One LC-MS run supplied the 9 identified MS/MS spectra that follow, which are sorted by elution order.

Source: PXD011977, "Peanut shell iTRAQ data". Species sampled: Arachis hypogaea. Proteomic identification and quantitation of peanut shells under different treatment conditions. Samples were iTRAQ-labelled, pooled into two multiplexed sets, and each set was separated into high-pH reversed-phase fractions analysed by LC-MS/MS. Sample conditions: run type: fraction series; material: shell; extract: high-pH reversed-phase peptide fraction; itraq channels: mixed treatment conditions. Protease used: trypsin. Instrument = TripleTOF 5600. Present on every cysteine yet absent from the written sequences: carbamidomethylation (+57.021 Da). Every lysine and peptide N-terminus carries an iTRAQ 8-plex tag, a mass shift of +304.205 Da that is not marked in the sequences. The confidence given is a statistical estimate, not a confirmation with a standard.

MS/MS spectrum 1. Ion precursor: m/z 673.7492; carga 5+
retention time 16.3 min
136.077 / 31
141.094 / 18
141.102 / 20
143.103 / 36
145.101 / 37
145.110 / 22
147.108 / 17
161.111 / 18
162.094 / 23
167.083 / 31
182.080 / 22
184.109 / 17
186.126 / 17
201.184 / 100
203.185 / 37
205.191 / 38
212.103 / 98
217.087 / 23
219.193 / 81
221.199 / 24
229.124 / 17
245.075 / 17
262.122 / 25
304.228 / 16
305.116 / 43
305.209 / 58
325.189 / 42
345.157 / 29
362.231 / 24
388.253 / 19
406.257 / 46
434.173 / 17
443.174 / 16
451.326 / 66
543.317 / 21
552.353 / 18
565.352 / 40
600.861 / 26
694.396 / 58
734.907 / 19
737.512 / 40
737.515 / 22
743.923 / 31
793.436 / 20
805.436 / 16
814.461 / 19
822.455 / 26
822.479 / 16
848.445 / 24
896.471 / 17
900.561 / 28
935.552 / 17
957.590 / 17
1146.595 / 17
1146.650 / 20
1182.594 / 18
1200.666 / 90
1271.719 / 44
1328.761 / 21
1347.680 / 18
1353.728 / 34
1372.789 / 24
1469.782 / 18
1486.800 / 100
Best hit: KYGQDATNVGDEGGFAPNIQENK
Confidence: very strong, 99%
Theoretical neutral mass: 3363.7463 Da
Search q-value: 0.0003
Peak assignments:
* 136.077 = imm(Y)
* 305.209 = whole tag
* 451.326 = y1
* 543.317 = b4^2
* 565.352 = y2
* 694.396 = y3
* 734.907 = b8-H2O^2
* 737.512 = b1
* 743.923 = b8^2
* 793.436 = b9^2
* 805.436 = y4-NH3
* 822.455 = y4
* 900.561 = b2
* 935.552 = y5
* 957.590 = b3
* 1146.650 = y7
* 1200.666 = b5
* 1271.719 = b6
* 1372.789 = b7
* 1469.782 = b8-NH3
* 1486.800 = b8

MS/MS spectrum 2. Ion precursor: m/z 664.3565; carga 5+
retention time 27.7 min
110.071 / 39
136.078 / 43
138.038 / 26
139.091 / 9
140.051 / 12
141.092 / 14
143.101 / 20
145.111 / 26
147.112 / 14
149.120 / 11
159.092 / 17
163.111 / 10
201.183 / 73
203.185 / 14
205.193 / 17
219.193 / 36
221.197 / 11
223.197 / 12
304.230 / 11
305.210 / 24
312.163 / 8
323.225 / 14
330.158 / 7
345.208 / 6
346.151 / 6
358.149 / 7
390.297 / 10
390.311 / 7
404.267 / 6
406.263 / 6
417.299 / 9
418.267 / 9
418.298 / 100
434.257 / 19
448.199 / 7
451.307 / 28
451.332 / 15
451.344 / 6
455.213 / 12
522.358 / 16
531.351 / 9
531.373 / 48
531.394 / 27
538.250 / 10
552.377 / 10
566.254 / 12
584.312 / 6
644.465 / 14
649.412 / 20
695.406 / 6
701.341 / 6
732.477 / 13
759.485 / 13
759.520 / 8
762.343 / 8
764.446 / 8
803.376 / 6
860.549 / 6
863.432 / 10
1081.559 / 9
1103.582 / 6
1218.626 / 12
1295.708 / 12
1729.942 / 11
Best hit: IIIDTYGGWGAHGGGAFSGKDPTK
Confidence: strong, 90%
Theoretical neutral mass: 3316.7972 Da
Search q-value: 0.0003
Peak assignments:
* 110.071 = imm(H)
* 136.078 = imm(Y)
* 159.092 = imm(W)
* 305.210 = whole tag
* 358.149 = internal GGWG
* 390.297 = a1
* 418.298 = b1
* 531.373 = b2
* 552.377 = y2
* 644.465 = b3
* 649.412 = y3
* 759.485 = b4
* 764.446 = y4
* 860.549 = b5
* 1729.942 = y12

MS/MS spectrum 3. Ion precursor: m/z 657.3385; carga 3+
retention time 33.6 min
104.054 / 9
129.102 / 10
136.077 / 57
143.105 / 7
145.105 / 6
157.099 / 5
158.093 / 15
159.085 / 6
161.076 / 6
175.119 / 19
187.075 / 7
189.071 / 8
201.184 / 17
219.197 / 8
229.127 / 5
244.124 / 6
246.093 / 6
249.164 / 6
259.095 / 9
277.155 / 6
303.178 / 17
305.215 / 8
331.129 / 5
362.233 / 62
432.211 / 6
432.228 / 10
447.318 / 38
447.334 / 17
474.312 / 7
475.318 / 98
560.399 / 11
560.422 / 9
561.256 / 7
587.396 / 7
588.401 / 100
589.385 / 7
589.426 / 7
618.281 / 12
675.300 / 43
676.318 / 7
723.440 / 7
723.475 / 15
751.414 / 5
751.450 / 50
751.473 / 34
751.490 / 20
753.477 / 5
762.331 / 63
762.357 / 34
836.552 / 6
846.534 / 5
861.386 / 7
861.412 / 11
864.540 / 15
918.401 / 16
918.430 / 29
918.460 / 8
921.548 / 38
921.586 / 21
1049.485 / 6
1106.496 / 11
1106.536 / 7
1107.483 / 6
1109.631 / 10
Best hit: GLLYLGMGVSGGEEGAR
Confidence: very strong, 99%
Theoretical neutral mass: 1969.0246 Da
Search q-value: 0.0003
Peak assignments:
* 104.054 = imm(M)
* 129.102 = internal GV-CO
* 136.077 = imm(Y)
* 157.099 = internal GV
* 158.093 = y1-NH3
* 161.076 = internal GM-CO
* 175.119 = y1
* 189.071 = internal GM
* 229.127 = y2-NH3
* 277.155 = internal LY
* 303.178 = y3
* 305.215 = whole tag
* 362.233 = b1
* 432.228 = y4
* 447.318 = a2
* 475.318 = b2
* 560.399 = a3
* 561.256 = y5
* 588.401 = b3
* 618.281 = y6
* 675.300 = y7
* 723.475 = a4
* 751.473 = b4
* 762.331 = y8
* 836.552 = a5
* 846.534 = b5-H2O
* 861.412 = y9
* 864.540 = b5
* 918.430 = y10
* 921.586 = b6
* 1049.485 = y11
* 1106.496 = y12
* 1109.631 = b8

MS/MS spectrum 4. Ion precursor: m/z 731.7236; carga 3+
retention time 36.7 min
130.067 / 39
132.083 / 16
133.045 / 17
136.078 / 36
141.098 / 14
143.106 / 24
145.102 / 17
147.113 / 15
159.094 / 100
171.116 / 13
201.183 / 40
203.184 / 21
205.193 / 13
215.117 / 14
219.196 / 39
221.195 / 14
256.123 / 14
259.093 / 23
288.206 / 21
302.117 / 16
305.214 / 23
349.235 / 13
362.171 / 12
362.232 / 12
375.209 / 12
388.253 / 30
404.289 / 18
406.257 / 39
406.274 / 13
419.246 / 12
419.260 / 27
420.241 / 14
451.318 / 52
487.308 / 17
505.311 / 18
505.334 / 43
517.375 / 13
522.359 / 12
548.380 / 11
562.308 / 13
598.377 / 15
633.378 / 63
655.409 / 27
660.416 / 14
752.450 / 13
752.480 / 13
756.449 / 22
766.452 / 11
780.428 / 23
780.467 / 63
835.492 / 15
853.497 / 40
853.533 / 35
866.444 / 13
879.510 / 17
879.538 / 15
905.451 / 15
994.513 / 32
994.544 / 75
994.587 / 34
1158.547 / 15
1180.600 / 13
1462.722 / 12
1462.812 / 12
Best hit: TVQFVDWCPTGFK
Confidence: very strong, 99%
Theoretical neutral mass: 2192.1550 Da
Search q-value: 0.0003
Peak assignments:
* 159.094 = imm(W)
* 362.171 = internal FVD
* 406.257 = b1
* 451.318 = y1
* 487.308 = b2-H2O
* 505.334 = b2
* 598.377 = y2
* 633.378 = b3
* 655.409 = y3
* 756.449 = y4
* 780.467 = b4
* 835.492 = y5-H2O
* 853.497 = y5
* 879.538 = b5
* 994.544 = b6
* 1180.600 = b7

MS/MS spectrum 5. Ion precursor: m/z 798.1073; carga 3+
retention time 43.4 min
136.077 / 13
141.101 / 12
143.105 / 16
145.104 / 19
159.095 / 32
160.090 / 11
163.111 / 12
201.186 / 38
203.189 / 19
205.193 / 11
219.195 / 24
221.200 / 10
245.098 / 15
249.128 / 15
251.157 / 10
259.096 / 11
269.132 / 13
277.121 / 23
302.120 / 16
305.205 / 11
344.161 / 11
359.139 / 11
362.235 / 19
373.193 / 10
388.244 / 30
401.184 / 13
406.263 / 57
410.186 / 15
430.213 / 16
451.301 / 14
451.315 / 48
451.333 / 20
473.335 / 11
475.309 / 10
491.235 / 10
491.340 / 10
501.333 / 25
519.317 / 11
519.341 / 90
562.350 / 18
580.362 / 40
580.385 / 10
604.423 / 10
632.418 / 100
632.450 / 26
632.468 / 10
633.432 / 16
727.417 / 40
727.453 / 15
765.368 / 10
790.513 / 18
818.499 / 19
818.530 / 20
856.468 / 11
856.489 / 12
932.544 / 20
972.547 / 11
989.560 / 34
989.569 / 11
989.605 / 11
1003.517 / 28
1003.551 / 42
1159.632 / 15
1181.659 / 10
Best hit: TIIWNGPM(+15.99)GVFEFEK
Confidence: very strong, 99%
Theoretical neutral mass: 2391.2758 Da
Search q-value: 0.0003
Peak assignments:
* 359.139 = internal GPM(+15.99)G
* 401.184 = internal PM(+15.99)GV
* 406.263 = b1
* 451.315 = y1
* 501.333 = b2-H2O
* 519.341 = b2
* 562.350 = y2-H2O
* 580.362 = y2
* 604.423 = a3
* 632.418 = b3
* 727.417 = y3
* 790.513 = a4
* 818.499 = b4
* 856.468 = y4
* 932.544 = b5
* 972.547 = b6-NH3
* 989.569 = b6
* 1003.551 = y5
* 1159.632 = y7

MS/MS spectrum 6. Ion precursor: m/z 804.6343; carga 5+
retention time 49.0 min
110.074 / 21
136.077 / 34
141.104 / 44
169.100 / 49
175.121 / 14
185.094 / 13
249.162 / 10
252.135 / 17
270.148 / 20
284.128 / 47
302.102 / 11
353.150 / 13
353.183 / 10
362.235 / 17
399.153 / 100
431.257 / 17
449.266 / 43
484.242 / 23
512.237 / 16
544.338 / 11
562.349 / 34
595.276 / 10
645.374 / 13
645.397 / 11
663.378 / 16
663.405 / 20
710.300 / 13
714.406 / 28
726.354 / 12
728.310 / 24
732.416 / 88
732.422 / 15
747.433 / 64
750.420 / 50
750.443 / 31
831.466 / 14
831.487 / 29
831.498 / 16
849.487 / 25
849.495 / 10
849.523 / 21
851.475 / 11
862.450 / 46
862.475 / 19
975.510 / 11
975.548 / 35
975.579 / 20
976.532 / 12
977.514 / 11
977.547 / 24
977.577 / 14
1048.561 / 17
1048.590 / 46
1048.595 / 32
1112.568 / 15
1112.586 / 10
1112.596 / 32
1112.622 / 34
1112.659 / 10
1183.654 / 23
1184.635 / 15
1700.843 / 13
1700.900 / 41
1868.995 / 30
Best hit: GSITSVQAIYVPADDLTDPAPATTFAHLDATTVLSR
Confidence: strong, 90%
Theoretical neutral mass: 4018.0842 Da
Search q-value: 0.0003
Peak assignments:
* 110.074 = imm(H)
* 136.077 = imm(Y)
* 175.121 = y1
* 252.135 = internal PAT-H2O
* 270.148 = internal PAT
* 362.235 = b1
* 399.153 = internal PADD
* 431.257 = b2-H2O
* 449.266 = b2
* 512.237 = internal PADDL
* 544.338 = b3-H2O
* 562.349 = b3
* 645.397 = b4-H2O
* 663.405 = b4
* 732.422 = b5-H2O
* 747.433 = y7
* 750.420 = b5
* 831.487 = b6-H2O
* 849.495 = b6
* 862.475 = y8
* 975.548 = y9
* 977.547 = b7
* 1048.595 = b8
* 1112.596 = y10
* 1183.654 = y11
* 1700.900 = y16
* 1868.995 = y18

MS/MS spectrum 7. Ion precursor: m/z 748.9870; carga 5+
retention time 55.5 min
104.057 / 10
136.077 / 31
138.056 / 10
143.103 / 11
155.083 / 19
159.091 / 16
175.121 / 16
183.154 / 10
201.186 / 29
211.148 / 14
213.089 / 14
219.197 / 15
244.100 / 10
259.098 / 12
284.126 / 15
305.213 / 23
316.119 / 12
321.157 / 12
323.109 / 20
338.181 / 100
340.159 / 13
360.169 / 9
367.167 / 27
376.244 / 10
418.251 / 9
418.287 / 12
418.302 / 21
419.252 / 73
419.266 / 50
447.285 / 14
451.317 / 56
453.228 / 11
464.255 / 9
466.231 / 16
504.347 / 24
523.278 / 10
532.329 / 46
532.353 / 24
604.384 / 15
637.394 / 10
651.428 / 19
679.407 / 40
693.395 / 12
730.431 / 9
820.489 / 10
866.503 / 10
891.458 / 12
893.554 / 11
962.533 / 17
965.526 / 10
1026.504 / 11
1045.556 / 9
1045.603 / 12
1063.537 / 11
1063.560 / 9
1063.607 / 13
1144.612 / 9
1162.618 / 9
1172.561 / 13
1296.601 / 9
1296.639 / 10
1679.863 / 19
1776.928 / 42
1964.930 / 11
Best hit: NIFPDATVIAEDVSGMPGLGRPVSEGGIGFDYR
Confidence: strong, 90%
Theoretical neutral mass: 3739.8823 Da
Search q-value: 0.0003
Peak assignments:
* 136.077 = imm(Y)
* 175.121 = y1
* 305.213 = whole tag
* 321.157 = y2-NH3
* 338.181 = y2
* 419.252 = b1
* 504.347 = a2
* 532.329 = b2
* 679.407 = b3
* 962.533 = b6
* 1026.504 = y20^2
* 1045.556 = b7-H2O
* 1063.560 = b7
* 1144.612 = b8-H2O
* 1296.639 = y12
* 1679.863 = y16
* 1776.928 = b14
* 1964.930 = y19

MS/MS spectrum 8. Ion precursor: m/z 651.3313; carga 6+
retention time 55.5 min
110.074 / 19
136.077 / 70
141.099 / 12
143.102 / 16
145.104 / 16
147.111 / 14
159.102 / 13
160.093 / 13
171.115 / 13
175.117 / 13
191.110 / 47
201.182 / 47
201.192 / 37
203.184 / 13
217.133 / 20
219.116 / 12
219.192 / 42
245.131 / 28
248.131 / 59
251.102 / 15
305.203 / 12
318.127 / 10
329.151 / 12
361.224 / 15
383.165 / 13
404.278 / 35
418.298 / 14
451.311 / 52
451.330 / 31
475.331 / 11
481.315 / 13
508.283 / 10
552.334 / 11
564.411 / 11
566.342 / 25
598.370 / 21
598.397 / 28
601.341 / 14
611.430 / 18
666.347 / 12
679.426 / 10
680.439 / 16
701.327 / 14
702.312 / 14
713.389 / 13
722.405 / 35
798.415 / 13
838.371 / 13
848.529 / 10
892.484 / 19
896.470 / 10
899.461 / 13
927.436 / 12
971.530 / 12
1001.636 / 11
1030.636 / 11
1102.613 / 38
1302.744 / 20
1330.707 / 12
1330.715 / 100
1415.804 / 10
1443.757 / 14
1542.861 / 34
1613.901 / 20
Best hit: VALQRDDVELVAVNDPFITTDYMTYMFK
Confidence: strong, 90%
Theoretical neutral mass: 3902.0096 Da
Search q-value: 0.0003
Peak assignments:
* 136.077 = imm(Y)
* 318.127 = internal TTD
* 404.278 = b1
* 451.311 = y1
* 601.341 = b8^2
* 713.389 = b10-H2O^2
* 722.405 = b10^2
* 892.484 = y4
* 971.530 = b15^2
* 1102.613 = b7
* 1330.715 = b9
* 1542.861 = b11
* 1613.901 = b12

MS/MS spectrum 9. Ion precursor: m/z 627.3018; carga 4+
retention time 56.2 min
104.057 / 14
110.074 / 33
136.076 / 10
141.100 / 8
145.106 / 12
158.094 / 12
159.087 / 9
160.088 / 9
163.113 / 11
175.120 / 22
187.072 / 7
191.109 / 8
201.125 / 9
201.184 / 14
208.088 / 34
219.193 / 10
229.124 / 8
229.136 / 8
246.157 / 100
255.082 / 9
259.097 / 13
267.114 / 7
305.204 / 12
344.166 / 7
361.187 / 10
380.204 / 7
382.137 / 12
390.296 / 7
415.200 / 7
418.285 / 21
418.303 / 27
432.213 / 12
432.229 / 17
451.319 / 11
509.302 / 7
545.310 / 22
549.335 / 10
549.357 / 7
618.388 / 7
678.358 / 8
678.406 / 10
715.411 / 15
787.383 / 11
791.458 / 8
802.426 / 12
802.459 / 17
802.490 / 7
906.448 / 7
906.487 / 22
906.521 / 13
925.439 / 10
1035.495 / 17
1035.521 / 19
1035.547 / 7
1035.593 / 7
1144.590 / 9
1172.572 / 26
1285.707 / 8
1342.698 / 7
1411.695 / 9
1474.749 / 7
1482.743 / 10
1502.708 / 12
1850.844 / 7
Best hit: IMEIDEHIGCAMSGLIADAR
Confidence: very strong, 99%
Theoretical neutral mass: 2505.2333 Da
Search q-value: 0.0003
Peak assignments:
* 110.074 = imm(H)
* 158.094 = y1-NH3
* 175.120 = y1
* 187.072 = internal AD
* 246.157 = y2
* 361.187 = y3
* 382.137 = internal DEH
* 390.296 = a1
* 415.200 = y4-NH3
* 418.303 = b1
* 432.213 = y4
* 545.310 = y5
* 549.335 = b2
* 715.411 = y7
* 787.383 = b11^2
* 791.458 = b4
* 802.426 = y8
* 906.487 = b5
* 1035.521 = b6
* 1144.590 = a7
* 1172.572 = b7
* 1342.698 = b9
* 1502.708 = b10